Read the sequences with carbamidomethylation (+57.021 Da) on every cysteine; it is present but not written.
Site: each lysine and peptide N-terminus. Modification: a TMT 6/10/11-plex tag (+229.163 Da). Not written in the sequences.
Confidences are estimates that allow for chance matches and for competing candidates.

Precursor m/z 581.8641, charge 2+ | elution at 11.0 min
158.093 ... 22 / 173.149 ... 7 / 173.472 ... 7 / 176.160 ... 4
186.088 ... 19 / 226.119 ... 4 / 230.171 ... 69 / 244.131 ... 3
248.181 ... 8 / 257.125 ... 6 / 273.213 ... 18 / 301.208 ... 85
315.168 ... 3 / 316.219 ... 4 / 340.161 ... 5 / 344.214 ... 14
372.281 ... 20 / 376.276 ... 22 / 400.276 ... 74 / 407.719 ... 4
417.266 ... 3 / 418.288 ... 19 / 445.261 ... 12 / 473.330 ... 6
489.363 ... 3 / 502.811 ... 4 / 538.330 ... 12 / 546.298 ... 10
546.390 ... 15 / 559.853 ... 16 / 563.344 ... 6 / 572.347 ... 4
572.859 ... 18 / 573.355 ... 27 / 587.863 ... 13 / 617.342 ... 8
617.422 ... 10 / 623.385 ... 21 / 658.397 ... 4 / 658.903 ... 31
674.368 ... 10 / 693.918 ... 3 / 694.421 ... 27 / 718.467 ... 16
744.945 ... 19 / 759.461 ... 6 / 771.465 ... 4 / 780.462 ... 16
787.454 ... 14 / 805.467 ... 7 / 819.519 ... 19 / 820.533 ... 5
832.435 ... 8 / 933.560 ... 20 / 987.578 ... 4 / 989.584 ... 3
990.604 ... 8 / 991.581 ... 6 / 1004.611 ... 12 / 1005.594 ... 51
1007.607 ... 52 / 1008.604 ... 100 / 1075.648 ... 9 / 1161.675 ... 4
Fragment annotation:
whole tag: 230.171
parent-NH3^2: 573.355
y_1: 376.276
y_6: 819.519
parent-H2O^2: 572.859
y_5: 718.467
y_3: 546.390
b_6: 787.454
b_1: 344.214
b_2: 445.261
y_4: 617.422
b_5: 674.368
b_4: 617.342
a_6: 759.461
a_1: 316.219
y_2: 489.363
a_2: 417.266
Ranked matches: {"NTTAGLK": "99%"}
PTMs: only the fixed ones
Formula: C45[13C]8H93N11[15N]2O15
Theoretical neutral mass: 1161.7123 Da
Mass error: +1.1 ppm
Matched intensity: 26%
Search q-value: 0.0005
Protein match: Photosystem I reaction center subunit psaK, chloroplastic (PSAK, P14225)
Position in protein: 60-66
Neutral mass: 1161.714 Da
Order taken from the database: none

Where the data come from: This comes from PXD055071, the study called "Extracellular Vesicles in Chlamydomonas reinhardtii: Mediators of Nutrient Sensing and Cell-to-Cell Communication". The biological source of the sample is Chlamydomonas reinhardtii. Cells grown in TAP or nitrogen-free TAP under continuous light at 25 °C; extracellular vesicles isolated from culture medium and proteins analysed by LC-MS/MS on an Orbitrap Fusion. Sample conditions: material: extracellular vesicles from culture medium. Digestion: trypsin. Note that the data were acquired on Orbitrap Fusion with HCD fragmentation.